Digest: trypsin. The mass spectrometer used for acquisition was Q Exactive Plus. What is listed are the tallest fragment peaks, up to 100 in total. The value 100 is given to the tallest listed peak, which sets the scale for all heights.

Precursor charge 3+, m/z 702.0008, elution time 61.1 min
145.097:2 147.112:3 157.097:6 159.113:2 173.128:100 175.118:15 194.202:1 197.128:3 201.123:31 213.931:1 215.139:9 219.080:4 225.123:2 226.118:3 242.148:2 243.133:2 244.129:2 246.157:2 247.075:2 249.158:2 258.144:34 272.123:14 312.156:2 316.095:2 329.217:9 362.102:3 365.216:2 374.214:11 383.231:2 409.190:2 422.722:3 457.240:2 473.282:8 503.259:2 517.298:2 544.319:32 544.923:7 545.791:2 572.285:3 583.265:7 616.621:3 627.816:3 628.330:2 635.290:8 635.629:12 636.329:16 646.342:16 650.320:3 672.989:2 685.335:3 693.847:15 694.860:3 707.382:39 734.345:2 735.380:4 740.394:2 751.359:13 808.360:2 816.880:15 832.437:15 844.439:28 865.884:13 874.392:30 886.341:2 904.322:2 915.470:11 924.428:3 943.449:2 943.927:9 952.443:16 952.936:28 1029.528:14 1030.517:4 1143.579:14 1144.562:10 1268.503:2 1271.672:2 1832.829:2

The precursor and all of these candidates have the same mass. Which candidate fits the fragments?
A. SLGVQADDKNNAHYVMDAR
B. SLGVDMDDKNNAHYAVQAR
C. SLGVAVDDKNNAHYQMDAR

B
Tally of matched b and y ions: 6 for A, 20 for B and 6 for C.

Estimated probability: 99%
Peak annotations:
a2: 173.13
y6: 707.38
b3: 258.14
y5: 544.32
b2: 201.12
y15^2: 874.39
y7: 844.44
y17^2: 952.44
y11^2: 636.33
y14^2: 816.88
y1: 175.12
y12^2: 693.85
y9: 1029.53
int. GVD: 272.12
b16^2: 865.88
y13^2: 751.36
y17^3 isotope: 635.63
y3: 374.21
y8: 915.47
y17-NH3^2: 943.93
y4: 473.28
y17^3: 635.29
int. GV: 157.10
int. DM-CO: 219.08
y7^2: 422.72
y10^2: 572.29
int. DMD: 362.10
y11-NH3^2: 627.82
y12-NH3^2: 685.34
y14-NH3^2: 808.36
y18^3: 672.99
int. DK: 244.13
y2: 246.16
int. DM: 247.08